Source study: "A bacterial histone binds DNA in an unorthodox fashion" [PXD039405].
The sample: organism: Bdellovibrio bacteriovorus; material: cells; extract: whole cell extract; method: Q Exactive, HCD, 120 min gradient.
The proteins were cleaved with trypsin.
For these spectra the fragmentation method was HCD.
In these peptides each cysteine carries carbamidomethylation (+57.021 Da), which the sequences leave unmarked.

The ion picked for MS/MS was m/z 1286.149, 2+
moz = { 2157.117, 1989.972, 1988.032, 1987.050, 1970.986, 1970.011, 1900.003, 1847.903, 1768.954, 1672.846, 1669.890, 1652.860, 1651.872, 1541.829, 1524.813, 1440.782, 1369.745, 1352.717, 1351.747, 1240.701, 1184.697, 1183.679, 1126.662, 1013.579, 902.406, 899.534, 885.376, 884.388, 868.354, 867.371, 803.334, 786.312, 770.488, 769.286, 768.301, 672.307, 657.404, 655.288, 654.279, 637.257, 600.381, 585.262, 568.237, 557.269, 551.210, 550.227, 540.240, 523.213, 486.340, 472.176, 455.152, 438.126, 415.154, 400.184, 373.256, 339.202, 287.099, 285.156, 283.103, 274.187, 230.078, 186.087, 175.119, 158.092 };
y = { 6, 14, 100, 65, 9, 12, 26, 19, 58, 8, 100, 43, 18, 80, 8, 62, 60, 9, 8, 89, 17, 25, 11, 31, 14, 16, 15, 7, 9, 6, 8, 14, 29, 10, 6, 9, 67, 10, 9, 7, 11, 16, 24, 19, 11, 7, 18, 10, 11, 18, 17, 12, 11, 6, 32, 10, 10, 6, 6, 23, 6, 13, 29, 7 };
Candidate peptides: {"NANDGISMVQTAEGGLNEIGNIVVR": "99%"}
Molecular formula: C106H179N33O39S
Calculated monoisotopic mass: 2570.2759 Da
Intensity explained: 80%
Bond coverage: 22 of 24
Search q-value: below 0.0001
Measured neutral mass: 2570.283 Da
Residues whose order the peaks leave open: N1-A2, N3-D4
Fragment assignments: 158.09 -> a2, 175.12 -> y1, 186.09 -> b2, 230.08 -> internal ND, 274.19 -> y2, 283.10 -> b3-17, 285.16 -> internal GLN, 287.10 -> internal NDG, 373.26 -> y3, 400.18 -> internal NDGI, 415.15 -> b4, 455.15 -> b5-17, 472.18 -> b5, 486.34 -> y4, 557.27 -> a6, 568.24 -> b6-17, 585.26 -> b6, 600.38 -> y5, 654.28 -> b7-18, 657.40 -> y6, 770.49 -> y7, 786.31 -> b8-17, 803.33 -> b8, 884.39 -> b9-18, 885.38 -> b9-17, 899.53 -> y8, 902.41 -> b9, 1013.58 -> y9, 1126.66 -> y10, 1183.68 -> y11, 1240.70 -> y12, 1351.75 -> y13-18, 1352.72 -> y13-17, 1369.75 -> y13, 1440.78 -> y14, 1524.81 -> y15-17, 1541.83 -> y15, 1651.87 -> y16-18, 1652.86 -> y16-17, 1669.89 -> y16, 1768.95 -> y17, 1900.00 -> y18, 1970.01 -> y19-17, 1987.05 -> y19, 2157.12 -> y21